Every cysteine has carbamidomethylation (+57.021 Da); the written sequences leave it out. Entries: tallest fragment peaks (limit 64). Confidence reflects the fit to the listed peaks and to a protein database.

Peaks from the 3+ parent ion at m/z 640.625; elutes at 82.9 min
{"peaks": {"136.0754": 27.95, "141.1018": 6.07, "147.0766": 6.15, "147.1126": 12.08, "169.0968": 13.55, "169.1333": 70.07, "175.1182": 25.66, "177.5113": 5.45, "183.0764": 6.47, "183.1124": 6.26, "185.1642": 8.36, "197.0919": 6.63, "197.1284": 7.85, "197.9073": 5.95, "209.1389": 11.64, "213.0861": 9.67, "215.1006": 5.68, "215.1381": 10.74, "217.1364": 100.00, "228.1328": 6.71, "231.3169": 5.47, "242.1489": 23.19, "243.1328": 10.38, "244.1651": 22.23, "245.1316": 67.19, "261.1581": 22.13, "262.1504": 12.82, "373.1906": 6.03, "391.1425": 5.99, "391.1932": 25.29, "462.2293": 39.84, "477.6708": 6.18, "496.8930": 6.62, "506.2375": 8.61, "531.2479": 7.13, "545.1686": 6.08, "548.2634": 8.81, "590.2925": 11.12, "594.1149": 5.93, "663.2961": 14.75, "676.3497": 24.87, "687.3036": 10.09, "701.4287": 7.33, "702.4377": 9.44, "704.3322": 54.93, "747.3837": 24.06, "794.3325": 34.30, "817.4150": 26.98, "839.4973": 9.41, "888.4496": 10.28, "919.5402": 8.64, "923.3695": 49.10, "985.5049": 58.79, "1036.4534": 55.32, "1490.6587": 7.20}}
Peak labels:
y1: 175.1182
b3: 242.1489
y2: 262.1504
b4: 373.1906
y3: 391.1932
y4: 462.2293
y5: 590.2925
y6-NH3: 687.3036
y6: 704.3322
y7: 817.4150
y8: 888.4496
y9: 985.5049
ID: AGIMASDCEPALNQAESR (almost certain, 99%)
Mods: only the fixed ones
Backbone bonds with an ion: 11 of 17
Source protein: Neurochondrin (Ncdn, Q9Z0E0)
Protein positions: 15-32
Protein's organism: Mus musculus
Order not fixed by the main ion series: A1-I3, A5-E9

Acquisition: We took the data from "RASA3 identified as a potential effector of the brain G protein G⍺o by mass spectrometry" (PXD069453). The sample was taken from Mus musculus. The proteins were cleaved with trypsin. Mass spectrometer Q Exactive Plus, fragmentation HCD.